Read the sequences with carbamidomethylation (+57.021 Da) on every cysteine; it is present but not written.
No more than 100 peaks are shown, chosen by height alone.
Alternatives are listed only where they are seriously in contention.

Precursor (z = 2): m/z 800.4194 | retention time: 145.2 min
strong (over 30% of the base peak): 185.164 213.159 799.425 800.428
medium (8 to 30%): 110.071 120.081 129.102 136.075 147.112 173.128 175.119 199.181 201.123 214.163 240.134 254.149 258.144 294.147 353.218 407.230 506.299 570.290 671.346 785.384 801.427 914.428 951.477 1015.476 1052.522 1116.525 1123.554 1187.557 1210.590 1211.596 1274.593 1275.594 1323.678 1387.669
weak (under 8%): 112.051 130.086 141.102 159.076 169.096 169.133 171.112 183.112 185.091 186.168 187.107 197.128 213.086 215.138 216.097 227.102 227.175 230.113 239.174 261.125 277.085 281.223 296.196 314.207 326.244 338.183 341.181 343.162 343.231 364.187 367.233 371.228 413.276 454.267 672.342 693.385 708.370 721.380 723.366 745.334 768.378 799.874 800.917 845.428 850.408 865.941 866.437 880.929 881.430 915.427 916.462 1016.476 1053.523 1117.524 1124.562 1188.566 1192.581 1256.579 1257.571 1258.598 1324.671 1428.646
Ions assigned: 129.102 y1-H2O | 130.086 y1-NH3 | 136.075 Imm-Y | 147.112 y1 | 159.076 int(SA) | 173.128 int(IS-CO) | 183.112 int(IS-H2O) | 185.164 a2 | 186.168 a2 M+1 | 199.181 int(LI-CO) | 201.123 int(IS) | 213.159 b2 | 214.163 b2 M+1 | 216.097 int(NT) | 227.175 int(LI) | 261.125 int(LM[Oxidation]) | 294.147 y2 | 296.196 int(LIS-H2O) | 314.207 int(LIS) | 326.244 b3 | 343.231 y3-CH4SO | 407.230 y3 | 413.276 b4 | 506.299 y4-CH4SO | 570.290 y4 | 671.346 y5 | 785.384 y6 | 914.428 y7 | 915.427 y7 M+1 | 951.477 y8-CH4SO | 1015.476 y8 | 1016.476 y8 M+1 | 1052.522 y9-CH4SO | 1053.523 y9-CH4SO M+1 | 1116.525 y9 | 1117.524 y9 M+1 | 1123.554 y10-CH4SO | 1124.562 y10-CH4SO M+1 | 1187.557 y10 | 1188.566 y10 M+1 | 1210.590 y11-CH4SO | 1211.596 y11-CH4SO M+1 | 1256.579 y11-H2O | 1257.571 y11-H2O M+1 | 1274.593 y11 | 1275.594 y11 M+1 | 1323.678 y12-CH4SO | 1324.671 y12-CH4SO M+1 | 1387.669 y12
Sequence: VLISATTENTYLM[Oxidation]K - secure
Modifications: oxidation on M13; Error: +1.1 ppm; Matched intensity: 63%; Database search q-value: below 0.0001; Neutral mass: 1598.824 Da; Stretches of unproven order: V1-L2

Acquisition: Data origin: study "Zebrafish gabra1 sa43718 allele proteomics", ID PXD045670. Taxonomy: Danio rerio. Sample conditions: material: whole brain homogenate. The peptides result from digestion with trypsin. Spectra from Q Exactive.